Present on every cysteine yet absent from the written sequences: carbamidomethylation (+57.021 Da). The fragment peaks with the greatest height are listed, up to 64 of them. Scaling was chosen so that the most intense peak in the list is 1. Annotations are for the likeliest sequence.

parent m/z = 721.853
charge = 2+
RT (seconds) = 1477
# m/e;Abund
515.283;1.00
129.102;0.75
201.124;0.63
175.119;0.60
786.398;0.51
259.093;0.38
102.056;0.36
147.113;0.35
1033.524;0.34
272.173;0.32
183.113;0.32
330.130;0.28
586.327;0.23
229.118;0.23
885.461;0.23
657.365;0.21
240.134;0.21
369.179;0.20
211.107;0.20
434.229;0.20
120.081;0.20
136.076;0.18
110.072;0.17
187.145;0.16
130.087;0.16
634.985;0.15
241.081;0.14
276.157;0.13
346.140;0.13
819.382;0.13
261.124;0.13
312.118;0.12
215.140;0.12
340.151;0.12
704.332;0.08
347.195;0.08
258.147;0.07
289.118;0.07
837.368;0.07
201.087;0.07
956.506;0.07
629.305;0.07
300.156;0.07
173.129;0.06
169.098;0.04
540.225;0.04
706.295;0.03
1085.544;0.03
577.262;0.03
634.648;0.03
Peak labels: 147.113 [y1]; 276.157 [y2]; 347.195 [y3]; 515.283 [y5]; 586.327 [y6]; 657.365 [y7]; 786.398 [y8]; 885.461 [y9]; 956.506 [y10]; 1085.544 [y11]; 229.118 [b2]; 129.102 [y1-H2O]; 130.087 [y1-NH3]; 258.147 [y2-H2O]; 434.229 [y9-H2O++]; 211.107 [b2-H2O]; 340.151 [b3-H2O]; 540.225 [b5-H2O]; 102.056 [a1]; 201.124 [a2]; 169.098 [AP internal]; 201.087 [EA internal]; 240.134 [AAP internal]; 241.081 [EE-H2O internal]; 259.093 [EE internal]; 300.156 [EAV internal]; 312.118 [EEA-H2O internal]; 330.130 [EEA internal]; 369.179 [EAAP internal]
Call: EVEEAVEAAPAAEK (very strong)
Calculated monoisotopic mass: 1441.6937 Da
Explained intensity: 68%
Cleavages seen: 11 of 13
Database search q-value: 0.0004
Source protein: Small ribosomal subunit protein eS1 (LmxM_34_0400a_1, E8NHI0)
Residues: 248-261
Species: Leishmania mexicana
Precursor neutral mass: 1441.691 Da

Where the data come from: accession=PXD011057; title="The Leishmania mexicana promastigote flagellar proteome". This one is from Leishmania mexicana MHOM/GT/2001/U1103. The sample: run type: fraction series; time: promastigote stage; material: deflagellated cell bodies; extract: detergent-soluble (1% octylglucoside supernatant); fraction: gel slice 3. Proteins were cut into peptides with trypsin. Data acquired on Q Exactive.